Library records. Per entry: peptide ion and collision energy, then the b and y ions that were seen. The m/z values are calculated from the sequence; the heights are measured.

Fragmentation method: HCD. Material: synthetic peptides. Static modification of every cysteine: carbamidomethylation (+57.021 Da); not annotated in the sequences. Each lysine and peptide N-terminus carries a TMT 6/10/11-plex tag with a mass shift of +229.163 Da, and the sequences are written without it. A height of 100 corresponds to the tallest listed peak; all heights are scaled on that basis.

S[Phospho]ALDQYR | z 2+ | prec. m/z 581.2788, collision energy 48
175.12 100 y1
338.18 18 y2
397.17 15 b1
466.24 88 y3
468.21 6 b2
581.27 14 y4
694.35 6 y5
696.32 6 b4
765.39 6 y6

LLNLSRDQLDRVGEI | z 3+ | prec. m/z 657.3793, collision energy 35
132.10 21 y1
343.25 25 b1
456.34 21 b2
463.80 12 b6++
521.32 46 b7++
570.38 49 b3
573.34 61 y5
585.35 15 b8++
641.89 15 b9++
683.47 28 b4
688.36 21 y6
699.40 100 b10++
757.90 18 y13++
770.50 19 b5
801.45 13 y7
814.44 28 y14++
929.51 30 y8
1044.53 15 y9

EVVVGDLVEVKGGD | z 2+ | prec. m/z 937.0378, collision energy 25
359.21 35 b1
458.28 48 b2
557.35 70 b3
605.35 31 y4
656.42 66 b4
704.41 30 y5
713.44 12 b5
813.50 100 b11++
828.47 73 b6
833.46 30 y6
842.01 26 b12++
870.52 45 b13++
932.53 20 y7
941.55 20 b7
1040.62 24 b8
1045.61 62 y8
1169.66 18 b9
1217.66 47 y10
1268.73 12 b10
1316.73 46 y11
1415.79 13 y12
1514.86 18 y13

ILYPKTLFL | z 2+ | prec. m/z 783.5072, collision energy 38
279.17 5 y2
343.25 100 b1
456.34 80 b2
537.36 17 b5++
587.88 36 b6++
619.40 51 b3
644.43 34 b7++
717.96 19 b8++
850.56 3 y5
947.61 49 y6
1110.68 16 y7
1223.76 13 y8

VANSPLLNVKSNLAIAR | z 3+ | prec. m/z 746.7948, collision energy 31
175.12 100 y1
329.24 50 b1
819.52 50 y13++
940.57 50 b14++
955.57 100 y16++
1032.63 100 b16++

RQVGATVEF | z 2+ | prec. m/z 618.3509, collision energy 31
166.09 16 y1
295.13 5 y2
335.71 2 b4++
371.23 6 b5++
386.27 4 b1
394.20 1 y3
421.76 42 b6++
471.29 33 b7++
514.33 5 b2
535.81 100 b8++
613.40 2 b3
670.42 3 b4
741.46 8 b5
842.50 27 b6
941.57 18 b7
1070.62 12 b8

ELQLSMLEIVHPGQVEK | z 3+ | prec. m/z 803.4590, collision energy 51
359.21 72 b1
376.28 41 y1
472.30 53 b2
505.32 26 y2
600.36 100 b3
604.39 11 y3
713.44 38 b4
732.45 2 y4
789.47 8 y5
800.47 64 b5
886.52 9 y6
931.51 19 b6
1044.60 7 b7
1173.64 4 b8

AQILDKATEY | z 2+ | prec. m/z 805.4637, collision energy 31
301.21 28 b1
429.27 40 b2
542.35 30 b3
564.36 31 b6++
599.88 39 b7++
650.41 39 b8++
655.43 21 b4
714.93 100 b9++
770.46 95 b5
840.47 80 y5
955.49 25 y6
1068.58 35 y7
1127.72 2 b6
1181.66 20 y8
1198.76 2 b7
1309.72 21 y9